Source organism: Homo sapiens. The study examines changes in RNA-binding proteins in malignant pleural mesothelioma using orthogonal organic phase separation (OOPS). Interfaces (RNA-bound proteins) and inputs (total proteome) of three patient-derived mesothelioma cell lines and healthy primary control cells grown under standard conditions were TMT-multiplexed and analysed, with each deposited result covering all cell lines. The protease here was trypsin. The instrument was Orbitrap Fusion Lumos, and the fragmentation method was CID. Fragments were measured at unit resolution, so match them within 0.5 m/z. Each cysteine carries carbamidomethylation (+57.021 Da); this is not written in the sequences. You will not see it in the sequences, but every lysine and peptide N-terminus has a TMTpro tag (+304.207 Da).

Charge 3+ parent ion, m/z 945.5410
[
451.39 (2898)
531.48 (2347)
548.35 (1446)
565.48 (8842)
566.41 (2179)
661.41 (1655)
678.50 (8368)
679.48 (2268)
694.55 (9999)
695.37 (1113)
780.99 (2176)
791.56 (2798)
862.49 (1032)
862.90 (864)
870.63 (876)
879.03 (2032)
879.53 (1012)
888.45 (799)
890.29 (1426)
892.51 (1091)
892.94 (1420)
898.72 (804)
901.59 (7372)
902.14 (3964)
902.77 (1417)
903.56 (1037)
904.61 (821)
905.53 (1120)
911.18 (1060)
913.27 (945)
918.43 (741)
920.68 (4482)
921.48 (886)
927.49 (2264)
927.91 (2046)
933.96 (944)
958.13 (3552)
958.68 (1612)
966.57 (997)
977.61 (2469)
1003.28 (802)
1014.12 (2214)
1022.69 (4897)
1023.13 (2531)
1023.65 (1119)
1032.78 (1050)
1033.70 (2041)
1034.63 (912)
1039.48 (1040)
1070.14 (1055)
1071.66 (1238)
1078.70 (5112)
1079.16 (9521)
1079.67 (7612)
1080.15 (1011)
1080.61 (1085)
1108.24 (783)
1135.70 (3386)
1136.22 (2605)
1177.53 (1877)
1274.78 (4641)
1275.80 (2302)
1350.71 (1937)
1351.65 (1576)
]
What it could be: {"LLYPADTPVGNDQLLEILNK": "99%"}
Calculated mass: 2833.6086 Da
Explained intensity: 62%
Bonds covered: 9 of 19
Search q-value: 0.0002
Measured neutral mass: 2833.601 Da
Peak identities:
451.39  y1
531.48  b2
548.35  y2-NH3
565.48  y2
566.41  y2 isotope
678.50  y3
679.48  y3 isotope
694.55  b3
695.37  b3 isotope
780.99  y11++ or b12++
791.56  y4 or b4
879.03  y13++
892.51  b14-H2O++
901.59  b14++
920.68  y5
921.48  y5 isotope
958.13  b15++
977.61  b6
1022.69  y16++ or b16++
1033.70  y6
1034.63  y6 isotope
1070.14  b17-H2O++
1078.70  b7
1079.16  b17++
1135.70  b18++
1274.78  b9 or y8